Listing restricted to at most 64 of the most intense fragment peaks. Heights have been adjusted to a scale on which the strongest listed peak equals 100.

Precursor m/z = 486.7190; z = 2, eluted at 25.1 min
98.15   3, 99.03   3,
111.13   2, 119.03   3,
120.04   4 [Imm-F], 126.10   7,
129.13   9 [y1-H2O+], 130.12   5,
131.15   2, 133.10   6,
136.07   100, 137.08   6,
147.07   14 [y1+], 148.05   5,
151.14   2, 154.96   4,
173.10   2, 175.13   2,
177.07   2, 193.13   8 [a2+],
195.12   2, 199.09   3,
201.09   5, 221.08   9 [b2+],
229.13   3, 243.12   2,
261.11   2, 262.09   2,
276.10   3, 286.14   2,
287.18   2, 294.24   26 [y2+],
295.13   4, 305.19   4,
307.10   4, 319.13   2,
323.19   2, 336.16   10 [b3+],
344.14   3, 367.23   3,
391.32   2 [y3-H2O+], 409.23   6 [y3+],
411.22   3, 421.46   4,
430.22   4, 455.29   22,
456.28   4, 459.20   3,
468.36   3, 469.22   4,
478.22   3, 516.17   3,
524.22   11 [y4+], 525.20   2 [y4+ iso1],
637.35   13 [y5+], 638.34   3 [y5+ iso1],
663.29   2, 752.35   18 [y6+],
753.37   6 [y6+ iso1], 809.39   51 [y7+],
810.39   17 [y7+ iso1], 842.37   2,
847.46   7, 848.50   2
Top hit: YGDIDDFK
Chance of being right: 99%
Theoretical neutral mass: 971.4236 Da; Intensity explained: 44%; From protein: Aminotransferase class-III (Ccel_1814, B8I321); Taxon: Ruminiclostridium cellulolyticum; Observed mass: 971.423 Da

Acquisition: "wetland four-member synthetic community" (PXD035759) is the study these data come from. Sample details: organism: Ruminiclostridium cellulolyticum + Desulfovibrio vulgaris + Methanospirillum hungatei + Methanosaeta concilii; strain: H10 + Hildenborough + JF-1 + GP6; material: cells (quad-culture cell pellet); medium: modified VM medium with 10 g/L cellulose. Proteins were digested with trypsin. The spectra come from LTQ Orbitrap Elite, and fragmentation was by HCD. Fragment tolerance: 0.5 m/z.